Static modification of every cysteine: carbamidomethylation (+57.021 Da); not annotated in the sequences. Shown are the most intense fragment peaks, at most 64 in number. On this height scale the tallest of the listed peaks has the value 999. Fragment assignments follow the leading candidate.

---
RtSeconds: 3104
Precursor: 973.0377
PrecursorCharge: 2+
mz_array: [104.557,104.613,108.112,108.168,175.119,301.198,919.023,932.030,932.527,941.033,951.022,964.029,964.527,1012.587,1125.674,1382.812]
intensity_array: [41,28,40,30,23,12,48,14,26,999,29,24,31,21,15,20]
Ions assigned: y1 +R at 175.12 | y10 at 1012.59 | y11 +L at 1125.67 | p-CH4SO^2 at 941.03 | p-H2O^2 at 964.03 | p-NH3^2 at 964.53
Best match: TRNTM[Oxidation]SLLAANNLLAGLR, probability 60%

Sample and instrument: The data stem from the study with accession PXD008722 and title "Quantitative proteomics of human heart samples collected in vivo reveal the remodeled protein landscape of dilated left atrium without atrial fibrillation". The sample was sourced from Homo sapiens. Sample conditions: material: right atrium biopsy; clinical group: mitral valve regurgitation; fraction: 7. Cleavage enzyme: trypsin. Instrument: Q Exactive (fragmentation by HCD).